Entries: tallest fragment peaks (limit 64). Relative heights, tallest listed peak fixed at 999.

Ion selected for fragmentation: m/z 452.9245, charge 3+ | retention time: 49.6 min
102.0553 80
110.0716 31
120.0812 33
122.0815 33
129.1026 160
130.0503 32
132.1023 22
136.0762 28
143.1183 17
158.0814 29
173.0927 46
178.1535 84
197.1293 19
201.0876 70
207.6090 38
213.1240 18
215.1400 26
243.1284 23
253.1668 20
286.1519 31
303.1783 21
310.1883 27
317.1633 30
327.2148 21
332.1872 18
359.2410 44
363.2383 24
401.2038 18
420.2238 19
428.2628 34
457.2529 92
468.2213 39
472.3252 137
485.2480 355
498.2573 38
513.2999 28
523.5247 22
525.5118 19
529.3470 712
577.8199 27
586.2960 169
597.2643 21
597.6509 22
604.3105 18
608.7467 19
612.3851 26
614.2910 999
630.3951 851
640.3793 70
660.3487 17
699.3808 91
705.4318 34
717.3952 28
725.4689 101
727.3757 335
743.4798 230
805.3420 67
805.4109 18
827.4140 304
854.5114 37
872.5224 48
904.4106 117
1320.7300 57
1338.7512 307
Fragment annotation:
y3 +RLA	359.2410
y4 +L	472.3252
y5 +G	529.3470
y6 +T	630.3951
y7 +L	743.4798
y8 +E	872.5224
b2 +RE	286.1519
b3(2+) +Q	207.6090
b4 +A	485.2480
b4(2+)	243.1284
b5 +E	614.2910
b6 +L	727.3757
b10(2+)	577.8199
y6-H2O	612.3851
y7-H2O	725.4689
y7-H2O(2+)	363.2383
y8-H2O	854.5114
b4-NH3	468.2213
b5-NH3	597.2643
a4	457.2529
a5	586.2960
a6	699.3808
internal-AE-CO	173.0927
internal-LT-H2O	197.1293
internal-AE	201.0876
internal-LT	215.1400
internal-GLR	327.2148
internal-ELTG	401.2038
internal-TGLR	428.2628
imm E	102.0553
Possible peptides: {"REQAELTGLRLA": 0.99}
Modifications: none
Molecular formula: C57H101N19O19
Calculated mass: 1355.7521 Da
Share of listed intensity explained: 72%
Bonds covered: 9 of 11
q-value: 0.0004
Species: Homo sapiens
Residues whose order the peaks leave open: R1-E2, L11-A12

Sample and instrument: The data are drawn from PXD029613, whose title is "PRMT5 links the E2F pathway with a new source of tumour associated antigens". Sample species: Homo sapiens. Immunopeptidomics of HLA class I peptides from HCT116 colon cancer cells treated with the PRMT5 inhibitor T1-44 or DMSO vehicle. The aim is to find retained-intron-derived peptides presented on MHC class I after PRMT5 inhibition. Sample details: strain: HCT116; material: colon cancer cells. No protease step here; the peptides were measured undigested. Measurements were performed with Orbitrap Fusion Lumos as the instrument.